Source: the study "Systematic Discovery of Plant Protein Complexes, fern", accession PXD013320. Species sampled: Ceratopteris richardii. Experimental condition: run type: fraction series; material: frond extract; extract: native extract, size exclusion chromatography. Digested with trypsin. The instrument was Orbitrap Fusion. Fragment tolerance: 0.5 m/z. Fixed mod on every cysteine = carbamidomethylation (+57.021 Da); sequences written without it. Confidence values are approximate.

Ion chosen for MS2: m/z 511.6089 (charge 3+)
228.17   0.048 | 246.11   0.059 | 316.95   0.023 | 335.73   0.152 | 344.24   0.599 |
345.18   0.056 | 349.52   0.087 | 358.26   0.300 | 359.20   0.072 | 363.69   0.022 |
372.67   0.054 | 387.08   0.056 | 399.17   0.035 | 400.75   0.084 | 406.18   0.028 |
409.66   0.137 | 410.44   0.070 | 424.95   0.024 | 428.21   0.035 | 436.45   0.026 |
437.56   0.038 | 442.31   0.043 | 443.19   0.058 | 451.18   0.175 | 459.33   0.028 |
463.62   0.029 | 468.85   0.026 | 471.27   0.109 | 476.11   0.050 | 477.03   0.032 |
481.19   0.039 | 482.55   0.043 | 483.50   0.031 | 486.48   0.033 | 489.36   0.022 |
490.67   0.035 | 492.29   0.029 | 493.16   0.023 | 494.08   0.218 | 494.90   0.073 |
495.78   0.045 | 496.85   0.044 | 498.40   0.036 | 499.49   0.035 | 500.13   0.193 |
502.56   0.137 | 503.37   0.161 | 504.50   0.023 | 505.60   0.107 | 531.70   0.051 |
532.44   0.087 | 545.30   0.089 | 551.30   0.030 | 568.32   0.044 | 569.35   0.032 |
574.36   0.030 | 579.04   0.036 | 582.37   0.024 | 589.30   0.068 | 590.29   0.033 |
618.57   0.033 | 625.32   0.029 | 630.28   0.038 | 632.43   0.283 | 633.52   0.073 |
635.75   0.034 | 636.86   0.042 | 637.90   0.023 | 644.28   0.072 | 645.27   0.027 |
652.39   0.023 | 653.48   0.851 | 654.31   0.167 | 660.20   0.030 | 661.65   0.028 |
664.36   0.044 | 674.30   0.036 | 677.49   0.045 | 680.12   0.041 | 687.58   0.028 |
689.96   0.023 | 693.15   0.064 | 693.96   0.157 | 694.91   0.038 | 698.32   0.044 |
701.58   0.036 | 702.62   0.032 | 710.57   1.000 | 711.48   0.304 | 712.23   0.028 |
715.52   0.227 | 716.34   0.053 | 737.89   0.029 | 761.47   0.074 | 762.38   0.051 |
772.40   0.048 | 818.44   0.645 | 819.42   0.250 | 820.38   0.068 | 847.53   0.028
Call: LNKDPFGESWLVK [99%]
Molecular formula: C72H109N17O20
Error: +0.9 ppm
Share of listed intensity explained: 50%
Bond coverage: 10 of 12
Order not fixed by the main ion series: K3-D4, W10-L11
Annotation: 710.57 y12(2+) | 653.48 y11(2+) | 818.44 y7 | 358.26 b6(2+) | 632.43 y5 | 819.42 y7 M+1 | 715.52 b6 | 451.18 b8(2+) | 693.96 b12(2+) | 409.66 y7(2+) | 471.27 b4 | 505.60 precursor-H2O(3+) | 545.30 y4 | 400.75 y7-H2O(2+) | 761.47 y6 | 633.52 y5 M+1 | 246.11 y2 | 716.34 b6 M+1 | 772.40 b7 | 568.32 b5